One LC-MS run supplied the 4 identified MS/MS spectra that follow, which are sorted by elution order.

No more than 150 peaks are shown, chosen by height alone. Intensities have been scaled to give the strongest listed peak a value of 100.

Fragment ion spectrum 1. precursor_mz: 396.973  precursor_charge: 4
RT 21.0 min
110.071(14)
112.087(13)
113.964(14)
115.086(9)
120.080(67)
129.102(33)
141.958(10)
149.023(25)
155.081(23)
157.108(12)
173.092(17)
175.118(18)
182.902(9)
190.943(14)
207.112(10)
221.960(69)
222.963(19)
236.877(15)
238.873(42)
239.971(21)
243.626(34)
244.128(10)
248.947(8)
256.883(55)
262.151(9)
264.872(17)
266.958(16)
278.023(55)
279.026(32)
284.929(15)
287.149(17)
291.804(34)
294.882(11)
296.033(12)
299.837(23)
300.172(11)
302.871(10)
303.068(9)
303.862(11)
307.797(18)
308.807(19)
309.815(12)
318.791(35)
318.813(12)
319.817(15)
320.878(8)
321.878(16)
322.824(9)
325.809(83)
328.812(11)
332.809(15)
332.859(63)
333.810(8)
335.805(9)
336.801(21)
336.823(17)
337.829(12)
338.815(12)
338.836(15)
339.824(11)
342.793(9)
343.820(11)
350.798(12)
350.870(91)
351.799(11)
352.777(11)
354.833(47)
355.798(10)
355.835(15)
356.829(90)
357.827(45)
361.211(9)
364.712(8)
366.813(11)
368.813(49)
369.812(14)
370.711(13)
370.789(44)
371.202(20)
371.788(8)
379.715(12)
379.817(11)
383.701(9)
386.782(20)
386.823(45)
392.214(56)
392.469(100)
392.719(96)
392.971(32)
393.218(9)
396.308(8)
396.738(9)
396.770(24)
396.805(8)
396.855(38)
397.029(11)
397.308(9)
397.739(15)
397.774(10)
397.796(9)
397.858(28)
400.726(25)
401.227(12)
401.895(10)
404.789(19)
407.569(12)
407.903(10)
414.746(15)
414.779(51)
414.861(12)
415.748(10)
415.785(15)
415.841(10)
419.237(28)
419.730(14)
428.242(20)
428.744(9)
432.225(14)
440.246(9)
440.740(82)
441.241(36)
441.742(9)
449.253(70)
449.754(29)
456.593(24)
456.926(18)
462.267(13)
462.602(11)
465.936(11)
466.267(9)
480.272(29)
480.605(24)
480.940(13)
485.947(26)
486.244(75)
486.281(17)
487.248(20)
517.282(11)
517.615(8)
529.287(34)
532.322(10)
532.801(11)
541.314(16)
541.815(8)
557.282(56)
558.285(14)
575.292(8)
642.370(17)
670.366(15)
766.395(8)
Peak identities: 175.118 y1 | 262.151 y2 | 400.726 y6 2+ | 449.253 y7 2+ | 299.837 y7 3+ | 541.314 y9 2+ | 361.211 y9 3+ | 462.267 y11 3+ | 485.947 y12 3+ | 364.712 y12 4+ | 575.292 b5 | 157.108 y1-H2O | 529.287 y4-H2O | 392.214 y6-NH3 2+ | 440.246 y7-H2O 2+ | 440.740 y7-NH3 2+ | 532.801 y9-NH3 2+ | 486.244 b4-H2O | 243.626 b4-H2O 2+ | 557.282 b5-H2O | 670.366 b6-H2O | 173.092 a2 | 392.469 p-H2O 4+ | 392.719 p-NH3 4+ | 112.087 imm R-NH3 | 120.080 imm F | 244.128 b4-H2O 2+ M+1 | 300.172 y7 3+ M+1 | 392.971 p-NH3 4+ M+1 | 393.218 p-NH3 4+ M+2 | 401.227 y6 2+ M+1 | 441.241 y7-NH3 2+ M+1 | 441.742 y7-NH3 2+ M+2 | 449.754 y7 2+ M+1 | 462.602 y11 3+ M+1 | 486.281 y12 3+ M+1 | 487.248 b4-H2O M+1 | 541.815 y9 2+ M+1 | 558.285 b5-H2O M+1
Top hit: EAFRALPPRERSR - high

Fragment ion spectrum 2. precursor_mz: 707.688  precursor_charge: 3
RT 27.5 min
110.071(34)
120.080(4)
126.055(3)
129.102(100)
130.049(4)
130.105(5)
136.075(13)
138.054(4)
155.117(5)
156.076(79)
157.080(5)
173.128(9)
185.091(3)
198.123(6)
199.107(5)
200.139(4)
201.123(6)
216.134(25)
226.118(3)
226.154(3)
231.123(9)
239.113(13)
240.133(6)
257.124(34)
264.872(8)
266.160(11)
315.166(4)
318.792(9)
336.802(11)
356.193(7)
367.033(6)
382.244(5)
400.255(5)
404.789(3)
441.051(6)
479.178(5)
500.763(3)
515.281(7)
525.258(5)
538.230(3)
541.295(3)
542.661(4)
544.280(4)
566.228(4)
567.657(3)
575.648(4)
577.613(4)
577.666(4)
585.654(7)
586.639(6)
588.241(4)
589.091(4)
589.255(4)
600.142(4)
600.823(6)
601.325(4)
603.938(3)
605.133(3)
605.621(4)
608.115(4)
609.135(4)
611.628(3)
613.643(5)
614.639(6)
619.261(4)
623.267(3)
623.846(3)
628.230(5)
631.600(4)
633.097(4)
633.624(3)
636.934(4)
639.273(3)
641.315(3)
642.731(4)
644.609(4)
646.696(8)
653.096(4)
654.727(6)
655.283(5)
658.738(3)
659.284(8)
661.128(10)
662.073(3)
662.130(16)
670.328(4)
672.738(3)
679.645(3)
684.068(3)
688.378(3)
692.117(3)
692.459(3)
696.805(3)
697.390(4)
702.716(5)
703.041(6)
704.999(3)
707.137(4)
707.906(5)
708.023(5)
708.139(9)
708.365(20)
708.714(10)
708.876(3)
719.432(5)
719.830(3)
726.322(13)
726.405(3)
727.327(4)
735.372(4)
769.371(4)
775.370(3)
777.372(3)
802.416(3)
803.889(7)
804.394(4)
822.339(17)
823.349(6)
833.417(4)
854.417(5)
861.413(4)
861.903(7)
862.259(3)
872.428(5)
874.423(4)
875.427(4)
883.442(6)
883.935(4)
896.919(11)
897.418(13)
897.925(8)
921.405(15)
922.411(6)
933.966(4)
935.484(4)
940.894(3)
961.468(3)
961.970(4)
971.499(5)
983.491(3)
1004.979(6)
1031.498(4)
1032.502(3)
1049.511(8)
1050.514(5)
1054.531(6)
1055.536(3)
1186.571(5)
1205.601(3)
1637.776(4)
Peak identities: 156.076 y1 | 257.124 y2 | 356.193 y3 | 588.241 y5 | 659.284 y6 | 822.339 y7 | 921.405 y8 | 1049.511 y9 | 525.258 y9 2+ | 1186.571 y10 | 803.889 y13 2+ | 861.413 y14 2+ | 896.919 y15 2+ | 201.123 b2 | 400.255 b4 | 515.281 b5 | 935.484 b8 | 600.823 b10 2+ | 883.442 b15 2+ | 983.491 b17 2+ | 239.113 y2-H2O | 1031.498 y9-H2O | 382.244 b4-H2O | 1054.531 b9-H2O | 874.423 b15-H2O 2+ | 173.128 a2 | 315.166 KAD internal | 479.178 ADYE internal | 110.071 imm H | 136.075 imm Y | 157.080 y1 M+1 | 601.325 b10 2+ M+1 | 804.394 y13 2+ M+1 | 823.349 y7 M+1 | 897.418 y15 2+ M+1 | 897.925 y15 2+ M+2 | 922.411 y8 M+1 | 1032.502 y9-H2O M+1 | 1050.514 y9 M+1 | 1055.536 b9-H2O M+1
Top hit: LSKADYEKHKVYACEVTH - high

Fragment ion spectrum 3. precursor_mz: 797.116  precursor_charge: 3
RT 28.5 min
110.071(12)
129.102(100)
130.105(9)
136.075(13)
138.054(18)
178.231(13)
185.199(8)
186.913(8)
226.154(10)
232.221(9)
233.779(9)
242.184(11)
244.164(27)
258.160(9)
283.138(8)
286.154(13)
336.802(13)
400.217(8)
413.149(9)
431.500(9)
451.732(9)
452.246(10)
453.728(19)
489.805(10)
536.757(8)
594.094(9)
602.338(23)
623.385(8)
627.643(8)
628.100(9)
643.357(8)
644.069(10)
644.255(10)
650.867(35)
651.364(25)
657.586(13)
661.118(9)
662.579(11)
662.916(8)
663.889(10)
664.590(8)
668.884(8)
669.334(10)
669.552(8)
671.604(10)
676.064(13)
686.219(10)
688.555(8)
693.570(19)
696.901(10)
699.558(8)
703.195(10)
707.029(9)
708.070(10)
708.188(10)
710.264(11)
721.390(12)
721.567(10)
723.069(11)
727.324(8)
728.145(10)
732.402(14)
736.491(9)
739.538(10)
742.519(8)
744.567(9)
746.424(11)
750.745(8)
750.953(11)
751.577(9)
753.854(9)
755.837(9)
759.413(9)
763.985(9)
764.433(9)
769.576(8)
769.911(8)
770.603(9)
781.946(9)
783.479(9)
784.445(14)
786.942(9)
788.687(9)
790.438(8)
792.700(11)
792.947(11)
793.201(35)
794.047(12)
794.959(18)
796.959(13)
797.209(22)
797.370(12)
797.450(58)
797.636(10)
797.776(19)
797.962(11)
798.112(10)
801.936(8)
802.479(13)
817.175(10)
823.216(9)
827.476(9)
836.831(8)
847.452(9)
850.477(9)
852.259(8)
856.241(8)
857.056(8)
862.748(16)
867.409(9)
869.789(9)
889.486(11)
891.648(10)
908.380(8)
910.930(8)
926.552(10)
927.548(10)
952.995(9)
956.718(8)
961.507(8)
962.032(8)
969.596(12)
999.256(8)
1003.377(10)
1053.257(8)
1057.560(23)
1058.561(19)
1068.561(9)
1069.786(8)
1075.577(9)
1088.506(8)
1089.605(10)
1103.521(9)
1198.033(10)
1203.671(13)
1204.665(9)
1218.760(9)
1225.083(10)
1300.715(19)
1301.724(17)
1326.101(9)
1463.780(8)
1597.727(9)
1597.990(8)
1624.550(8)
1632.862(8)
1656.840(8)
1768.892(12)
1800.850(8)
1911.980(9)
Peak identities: 244.164 y2 | 721.390 y6 | 1203.671 y10 | 602.338 y10 2+ | 1300.715 y11 | 650.867 y11 2+ | 1463.780 y12 | 732.402 y12 2+ | 781.946 y13 2+ | 759.413 y19 3+ | 242.184 b2 | 827.476 b7 | 926.552 b8 | 1089.605 b9 | 129.102 y1-H2O | 226.154 y2-H2O | 623.385 b6-H2O | 136.075 imm Y | 130.105 y1-H2O M+1 | 651.364 y11 2+ M+1 | 927.548 b8 M+1 | 1204.665 y10 M+1 | 1301.724 y11 M+1
Top hit: IKGDKVWVYPPEKKEKGYPK - fairly high

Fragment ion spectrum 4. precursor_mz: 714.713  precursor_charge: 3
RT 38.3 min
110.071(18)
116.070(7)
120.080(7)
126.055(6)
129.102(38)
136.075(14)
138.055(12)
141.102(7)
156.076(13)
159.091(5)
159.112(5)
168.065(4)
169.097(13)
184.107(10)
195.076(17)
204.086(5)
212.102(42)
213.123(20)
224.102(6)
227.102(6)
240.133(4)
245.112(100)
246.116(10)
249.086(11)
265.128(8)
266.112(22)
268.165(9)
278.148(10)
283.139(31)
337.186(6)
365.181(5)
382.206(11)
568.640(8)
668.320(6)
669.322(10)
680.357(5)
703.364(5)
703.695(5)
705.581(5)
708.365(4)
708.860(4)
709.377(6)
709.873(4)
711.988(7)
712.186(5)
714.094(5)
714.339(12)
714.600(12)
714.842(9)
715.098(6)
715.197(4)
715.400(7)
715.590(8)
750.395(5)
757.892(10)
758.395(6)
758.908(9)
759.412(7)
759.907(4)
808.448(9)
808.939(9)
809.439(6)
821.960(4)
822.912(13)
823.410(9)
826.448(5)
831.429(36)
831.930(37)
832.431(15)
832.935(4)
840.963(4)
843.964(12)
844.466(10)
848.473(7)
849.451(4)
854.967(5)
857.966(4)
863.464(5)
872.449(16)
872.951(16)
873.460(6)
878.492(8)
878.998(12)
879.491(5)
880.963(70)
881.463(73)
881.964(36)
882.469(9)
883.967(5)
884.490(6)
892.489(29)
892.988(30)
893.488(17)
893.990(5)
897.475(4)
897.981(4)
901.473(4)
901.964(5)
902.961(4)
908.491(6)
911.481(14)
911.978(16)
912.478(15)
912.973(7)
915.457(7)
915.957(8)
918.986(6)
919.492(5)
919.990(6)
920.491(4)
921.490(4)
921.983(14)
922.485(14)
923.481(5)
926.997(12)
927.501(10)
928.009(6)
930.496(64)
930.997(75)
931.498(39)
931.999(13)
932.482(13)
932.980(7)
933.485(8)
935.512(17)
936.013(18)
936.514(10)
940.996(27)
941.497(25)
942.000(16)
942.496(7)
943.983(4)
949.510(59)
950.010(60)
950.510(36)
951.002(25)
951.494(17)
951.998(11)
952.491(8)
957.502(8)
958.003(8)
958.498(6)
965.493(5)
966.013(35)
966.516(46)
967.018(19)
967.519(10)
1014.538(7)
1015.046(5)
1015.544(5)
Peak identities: 245.112 y2 | 708.365 y12 2+ | 757.892 y13 2+ | 831.429 y14 2+ | 880.963 y15 2+ | 930.496 y16 2+ | 966.013 y17 2+ | 1014.538 y18 2+ | 212.102 b2 | 283.139 b3 | 382.206 b4 | 892.489 b16 2+ | 949.510 b17 2+ | 227.102 y2-H2O | 822.912 y14-NH3 2+ | 872.449 y15-NH3 2+ | 921.490 y16-H2O 2+ | 921.983 y16-NH3 2+ | 957.502 y17-NH3 2+ | 195.076 b2-NH3 | 265.128 b3-H2O | 266.112 b3-NH3 | 365.181 b4-NH3 | 883.967 b16-NH3 2+ | 940.996 b17-NH3 2+ | 184.107 a2 | 141.102 PA-CO internal | 169.097 PA internal | 268.165 PAV internal | 120.080 imm F | 246.116 y2 M+1 | 758.395 y13 2+ M+1 | 823.410 y14-NH3 2+ M+1 | 831.930 y14 2+ M+1 | 832.431 y14 2+ M+2 | 832.935 y14 2+ M+3 | 872.951 y15-NH3 2+ M+1 | 873.460 y15-NH3 2+ M+2 | 881.463 y15 2+ M+1 | 881.964 y15 2+ M+2 | 882.469 y15 2+ M+3 | 892.988 b16 2+ M+1 | 893.488 b16 2+ M+2 | 893.990 b16 2+ M+3 | 922.485 y16-NH3 2+ M+1 | 930.997 y16 2+ M+1 | 931.498 y16 2+ M+2 | 931.999 y16 2+ M+3 | 941.497 b17-NH3 2+ M+1 | 942.000 b17-NH3 2+ M+2 | 942.496 b17-NH3 2+ M+3 | 950.010 b17 2+ M+1 | 950.510 b17 2+ M+2 | 958.003 y17-NH3 2+ M+1 | 958.498 y17-NH3 2+ M+2 | 966.516 y17 2+ M+1 | 967.018 y17 2+ M+2 | 967.519 y17 2+ M+3 | 1015.046 y18 2+ M+1 | 1015.544 y18 2+ M+2
Top hit: NPAVVFVTRKNRQVCANPE - high

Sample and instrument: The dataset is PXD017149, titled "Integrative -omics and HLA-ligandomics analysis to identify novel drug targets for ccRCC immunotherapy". Derived from Homo sapiens. HLA class I (W6/32) and class II (Tü39, L243) peptide complexes immunoaffinity purified from tissue; peptides analysed by reversed-phase nanoLC-MS/MS on LTQ Orbitrap, five technical replicates per sample; Proteome Discoverer search, unspecific cleavage, 5% FDR. Digestion protocol: none (no protease). These are HCD spectra acquired on LTQ Orbitrap.